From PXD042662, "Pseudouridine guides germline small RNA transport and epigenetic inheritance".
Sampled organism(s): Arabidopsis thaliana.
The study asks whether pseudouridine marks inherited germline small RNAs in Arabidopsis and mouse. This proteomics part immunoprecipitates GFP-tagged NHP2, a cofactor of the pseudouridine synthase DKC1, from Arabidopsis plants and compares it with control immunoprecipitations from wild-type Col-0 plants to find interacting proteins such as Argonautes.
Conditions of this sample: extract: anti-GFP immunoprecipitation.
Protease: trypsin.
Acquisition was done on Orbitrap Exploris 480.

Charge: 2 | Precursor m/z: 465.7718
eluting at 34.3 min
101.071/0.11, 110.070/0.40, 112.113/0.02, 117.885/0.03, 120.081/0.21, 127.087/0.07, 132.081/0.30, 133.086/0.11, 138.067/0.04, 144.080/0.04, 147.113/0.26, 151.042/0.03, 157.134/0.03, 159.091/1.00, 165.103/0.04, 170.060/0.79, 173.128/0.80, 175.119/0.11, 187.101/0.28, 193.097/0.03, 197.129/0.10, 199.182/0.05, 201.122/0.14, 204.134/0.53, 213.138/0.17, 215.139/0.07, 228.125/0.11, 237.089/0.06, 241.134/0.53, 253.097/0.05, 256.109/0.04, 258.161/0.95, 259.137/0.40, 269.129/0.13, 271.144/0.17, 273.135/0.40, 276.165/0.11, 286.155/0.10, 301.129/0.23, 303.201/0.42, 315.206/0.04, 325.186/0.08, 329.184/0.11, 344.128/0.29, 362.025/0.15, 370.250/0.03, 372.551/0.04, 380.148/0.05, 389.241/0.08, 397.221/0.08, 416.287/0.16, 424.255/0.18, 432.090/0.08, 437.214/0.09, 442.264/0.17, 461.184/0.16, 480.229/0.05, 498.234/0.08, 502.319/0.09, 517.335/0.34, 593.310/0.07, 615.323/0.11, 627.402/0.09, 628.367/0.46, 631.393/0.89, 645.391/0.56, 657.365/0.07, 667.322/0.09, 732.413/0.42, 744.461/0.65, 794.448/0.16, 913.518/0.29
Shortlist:
1. WVQTLVGK: 99%
Precursor error: -4.7 ppm | Intensity explained: 38% | Bonds covered: 7 of 7 | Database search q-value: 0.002 | Observed mass: 929.529 Da | Peptide ends: one end was not made by the enzyme | Order taken from the database: none
Marked peaks:
- Imm-Q, 101.07
- y1, 147.11
- Imm-W, 159.09
- y2, 204.13
- a2, 258.16
- b2, 286.16
- y3, 303.20
- int VQT, 329.18
- y4, 416.29
- int VQTL, 442.26
- b4-NH3, 498.23
- y5, 517.34
- y6-NH3, 628.37
- y6, 645.39
- y7, 744.46